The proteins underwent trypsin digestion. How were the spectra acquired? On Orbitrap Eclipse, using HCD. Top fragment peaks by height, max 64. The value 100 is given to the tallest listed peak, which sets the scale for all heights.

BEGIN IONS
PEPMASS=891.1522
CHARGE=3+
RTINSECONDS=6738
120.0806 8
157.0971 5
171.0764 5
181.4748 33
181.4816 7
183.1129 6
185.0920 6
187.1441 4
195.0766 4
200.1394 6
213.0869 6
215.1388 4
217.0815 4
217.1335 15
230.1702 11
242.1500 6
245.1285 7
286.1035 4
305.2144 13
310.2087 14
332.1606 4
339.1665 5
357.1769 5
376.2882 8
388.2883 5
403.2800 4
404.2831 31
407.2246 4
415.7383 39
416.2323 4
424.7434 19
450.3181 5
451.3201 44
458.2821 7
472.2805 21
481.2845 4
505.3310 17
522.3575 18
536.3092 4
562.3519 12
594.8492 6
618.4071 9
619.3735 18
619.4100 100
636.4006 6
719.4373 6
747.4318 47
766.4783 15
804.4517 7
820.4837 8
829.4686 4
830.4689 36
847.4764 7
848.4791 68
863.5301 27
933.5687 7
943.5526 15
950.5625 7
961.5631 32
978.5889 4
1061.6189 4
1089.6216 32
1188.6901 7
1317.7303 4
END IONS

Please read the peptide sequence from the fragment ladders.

The precursor at m/z 891.1522 with charge 3+ has a neutral mass of 2670.435 Da.

Start at 19.018 (water plus a proton) and follow the y series from the C-terminus:
y1 451.3201: +432.3023 = K(+304.21)
y2 522.3575: +71.0374 = A
y3 619.4100: +97.0525 = P
y4 766.4783: +147.0683 = F
y5 863.5301: +97.0518 = P
y6 950.5625: +87.0324 = S
Going from the last y ion to the whole peptide (MH+): 1720.88 = an unread stretch

We read the b series from the N-terminus, starting from a proton (1.007):
b1 404.2831: +403.2758 = V with the terminal +304.21
b2 505.3310: +101.0479 = T
b3 562.3519: +57.0209 = G
b4 619.3735: +57.0216 = G
b5 747.4318: +128.0583 = Q
b6 848.4791: +101.0473 = T
b7 961.5631: +113.0840 = L/I
b8 1089.6216: +128.0585 = Q
b9 1188.6901: +99.0685 = V
b10 1317.7303: +129.0402 = E

Given the precursor mass, the b ion at 1317.7303 and the y ion at 950.5625 break bonds that are 404.16 apart: an unread stretch

These steps get as far as (+304.21)-VTGGQTLQVE[gap 404.16]SPFPAK(+304.21), leaving the gaps open. Read L as L or I.

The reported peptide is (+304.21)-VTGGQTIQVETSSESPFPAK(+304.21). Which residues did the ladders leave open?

404.16: TSSE, 404.154 by calculation
The whole peptide comes to 2670.436 Da, against 2670.435 measured.

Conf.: 0.99
Peak assignments: y3 619.41, b6 848.48, b5 747.43, y1 451.32, b6-H2O 830.47, b7 961.56, b8 1089.62, b1 404.28, y5 863.53, b4 619.37, y2 522.36, b2 505.33, y4 766.48, internal-PF-CO 217.13, b7-H2O 943.55, y3^2 310.21, tag ion 305.21, b3 562.35, a6 820.48, imm F 120.08, a1 376.29, a7 933.57, internal-PF 245.13, b9 1188.69, y6 950.56, internal-SP 185.09, internal-IQ 242.15, a5 719.44, internal-QVE-H2O 339.17, internal-QVE 357.18, internal-SP-CO 157.10, internal-TI-CO 187.14, b10 1317.73, internal-TI 215.14, internal-SPF 332.16, internal-SE 217.08